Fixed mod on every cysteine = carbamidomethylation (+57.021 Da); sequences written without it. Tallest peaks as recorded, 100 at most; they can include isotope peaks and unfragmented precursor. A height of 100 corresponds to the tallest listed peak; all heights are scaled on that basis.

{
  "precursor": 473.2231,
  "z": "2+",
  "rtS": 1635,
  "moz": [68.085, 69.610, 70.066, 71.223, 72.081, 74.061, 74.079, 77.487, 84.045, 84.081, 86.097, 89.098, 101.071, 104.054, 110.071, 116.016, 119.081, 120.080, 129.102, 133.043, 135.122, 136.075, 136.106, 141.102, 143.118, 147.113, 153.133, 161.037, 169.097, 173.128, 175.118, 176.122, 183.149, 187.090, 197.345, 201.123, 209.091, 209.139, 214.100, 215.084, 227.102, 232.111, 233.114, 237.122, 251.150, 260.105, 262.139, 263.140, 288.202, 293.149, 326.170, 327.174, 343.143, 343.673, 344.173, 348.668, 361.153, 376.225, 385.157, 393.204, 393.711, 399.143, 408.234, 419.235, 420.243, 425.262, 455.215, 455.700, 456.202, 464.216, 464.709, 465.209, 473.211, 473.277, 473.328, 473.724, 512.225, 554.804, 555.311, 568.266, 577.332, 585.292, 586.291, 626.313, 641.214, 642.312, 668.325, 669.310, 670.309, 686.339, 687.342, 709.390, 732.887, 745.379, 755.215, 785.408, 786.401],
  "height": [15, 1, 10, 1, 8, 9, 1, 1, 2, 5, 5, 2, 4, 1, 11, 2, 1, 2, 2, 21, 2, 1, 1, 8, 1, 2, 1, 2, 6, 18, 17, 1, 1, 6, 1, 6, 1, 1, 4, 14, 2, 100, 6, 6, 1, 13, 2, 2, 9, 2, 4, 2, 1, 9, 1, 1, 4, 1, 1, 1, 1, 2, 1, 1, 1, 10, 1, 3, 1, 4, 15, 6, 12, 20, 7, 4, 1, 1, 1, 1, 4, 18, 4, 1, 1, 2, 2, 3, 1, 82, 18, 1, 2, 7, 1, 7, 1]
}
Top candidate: CVTCHLR (confident, 99%)
Monoisotopic mass: 944.4320 Da
Share of listed intensity explained: 68%
Bonds covered: 6 of 6
Species: Homo sapiens
Observed mass: 944.432 Da
Stretches of unproven order: none
Explained peaks:
175.118 y1
288.202 y2
425.262 y3
585.292 y4
293.149 y4++
686.339 y5
343.673 y5++
785.408 y6
393.204 y6++
260.105 b2
361.153 b3
408.234 y3-NH3
568.266 y4-NH3
668.325 y5-H2O
669.310 y5-NH3
343.143 b3-H2O
133.043 a1
232.111 a2
464.216 precursor-H2O++
464.709 precursor-NH3++
173.128 int(VT-CO)
201.123 int(VT)
251.150 int(HL)
399.143 int(TCH)
512.225 int(TCHL)
72.081 V immonium
74.061 T immonium
86.097 L/I immonium
110.071 H immonium
176.122 y1 iso1
233.114 a2 iso1
344.173 y5++ iso1
465.209 precursor-NH3++ iso1
586.291 y4 iso1
670.309 y5-NH3 iso1
687.342 y5 iso1

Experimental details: Sample source (organism): Homo sapiens. The sample: strain: HCA2-hTert; material: primary fibroblasts; genotype: ATG7 knockout; treatment: heavy SILAC labeling (13C6 Arg, 13C6 Lys); time: 2 days of labeling; medium: SILAC MEM with 15% dialyzed FBS; setting: confluent quiescent culture. Enzyme used for proteolysis: trypsin. Precursors were fragmented using HCD.